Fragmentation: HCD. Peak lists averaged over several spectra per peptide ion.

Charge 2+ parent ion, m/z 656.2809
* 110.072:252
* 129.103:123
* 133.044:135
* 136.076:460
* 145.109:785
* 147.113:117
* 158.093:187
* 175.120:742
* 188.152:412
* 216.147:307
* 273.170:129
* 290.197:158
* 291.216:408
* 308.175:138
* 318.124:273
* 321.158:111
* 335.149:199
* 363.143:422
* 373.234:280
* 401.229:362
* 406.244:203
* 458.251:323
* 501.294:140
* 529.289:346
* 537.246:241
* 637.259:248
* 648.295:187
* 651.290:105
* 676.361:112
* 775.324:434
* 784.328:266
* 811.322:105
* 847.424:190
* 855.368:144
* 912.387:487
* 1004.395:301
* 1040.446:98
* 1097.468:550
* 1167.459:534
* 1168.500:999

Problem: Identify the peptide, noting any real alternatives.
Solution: [iTRAQ4plex]-YNDNC[Carbamidomethyl]YYR
Conf.: 0.99
Other contenders: -

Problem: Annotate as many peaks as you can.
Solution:
133.044,immonium C(cam)
136.076,immonium Y
145.109,intact tag
158.093,y(1)-17
175.120,y(1)
308.175,b(1)
321.158,y(2)-17
537.246,b(3)
651.290,b(4)
775.324,y(5)
811.322,b(5)
1004.395,y(7)

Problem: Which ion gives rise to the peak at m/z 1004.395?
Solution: m/z: 1004.395 | Ion: y(7) | Description: the last 7 residues (NDNCYYR), charge 1+

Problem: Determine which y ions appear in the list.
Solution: y1, y5 and y7.

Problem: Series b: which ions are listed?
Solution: b1, b3, b4 and b5.